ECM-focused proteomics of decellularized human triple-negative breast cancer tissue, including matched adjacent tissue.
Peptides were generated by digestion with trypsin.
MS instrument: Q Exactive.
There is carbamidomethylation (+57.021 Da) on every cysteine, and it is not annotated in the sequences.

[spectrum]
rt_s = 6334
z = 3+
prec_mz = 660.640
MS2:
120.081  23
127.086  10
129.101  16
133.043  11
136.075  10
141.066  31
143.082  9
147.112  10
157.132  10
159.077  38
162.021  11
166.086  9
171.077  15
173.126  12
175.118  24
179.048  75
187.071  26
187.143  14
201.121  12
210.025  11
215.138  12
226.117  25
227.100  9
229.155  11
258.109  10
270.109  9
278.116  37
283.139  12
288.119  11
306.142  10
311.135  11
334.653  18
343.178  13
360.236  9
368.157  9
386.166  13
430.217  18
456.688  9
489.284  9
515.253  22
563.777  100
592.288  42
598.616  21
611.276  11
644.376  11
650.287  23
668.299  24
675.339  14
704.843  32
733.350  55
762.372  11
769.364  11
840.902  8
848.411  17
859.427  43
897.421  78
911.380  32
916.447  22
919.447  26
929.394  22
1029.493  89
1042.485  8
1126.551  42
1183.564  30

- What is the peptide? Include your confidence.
  GEP(+15.99)GSAGPQGPP(+15.99)GPSGEEGKR
Probability: 0.90

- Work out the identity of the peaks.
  {"143.082": "internal P(+15.99)G-CO", "159.077": "a(2)", "171.077": "internal P(+15.99)G", "175.118": "y(1)", "187.071": "b(2)", "226.117": "internal PQ", "258.109": "internal P(+15.99)GS", "283.139": "internal GPQ", "360.236": "y(3)", "386.166": "internal P(+15.99)GSAG", "430.217": "y(8) 2+", "515.253": "y(10) 2+", "563.777": "y(11) 2+", "592.288": "y(12) 2+", "598.616": "y(19) 3+", "675.339": "y(6)", "704.843": "y(14) 2+", "733.350": "y(15) 2+", "762.372": "y(7)", "840.902": "y(18) 2+", "859.427": "y(8)", "897.421": "y(19) 2+", "916.447": "y(9)", "1029.493": "y(10)", "1126.551": "y(11)", "1183.564": "y(12)"}